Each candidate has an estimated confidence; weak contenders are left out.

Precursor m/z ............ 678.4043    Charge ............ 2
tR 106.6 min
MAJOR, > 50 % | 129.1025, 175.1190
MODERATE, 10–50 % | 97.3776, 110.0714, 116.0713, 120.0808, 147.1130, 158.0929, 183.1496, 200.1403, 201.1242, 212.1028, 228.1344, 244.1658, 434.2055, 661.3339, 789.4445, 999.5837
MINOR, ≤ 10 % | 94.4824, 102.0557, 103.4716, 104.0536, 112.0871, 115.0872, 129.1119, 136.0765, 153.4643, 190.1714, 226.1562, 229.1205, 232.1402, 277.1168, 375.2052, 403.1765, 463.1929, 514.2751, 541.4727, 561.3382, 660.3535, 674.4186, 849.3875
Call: EVKPIDITATLR
Chance of being right: 99%
Monoisotopic mass: 1354.7820 Da; Precursor error: +8.9 ppm; Share of listed intensity explained: 30%; Bonds covered: 6 of 11; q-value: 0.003; Protein match: Intraflagellar transport protein 27 (IFT27, A8HN58); Location: 5-16; Organism: Chlamydomonas reinhardtii
Assignments: 102.0557 -> a1 | 112.0871 -> R-NH3 immonium | 129.1119 -> R immonium | 158.0929 -> y1-NH3 | 175.1190 -> y1 | 201.1242 -> a2 | 229.1205 -> b2 | 561.3382 -> y5 | 674.4186 -> y6 | 789.4445 -> y7 | 999.5837 -> y9

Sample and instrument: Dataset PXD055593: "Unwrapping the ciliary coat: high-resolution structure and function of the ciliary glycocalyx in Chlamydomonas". This sample is of Chlamydomonas reinhardtii origin. Recorded for this sample: strain: M32; genotype: wild type; material: isolated cilia. Proteins were digested with trypsin. Spectra were recorded on Q Exactive HF using HCD fragmentation.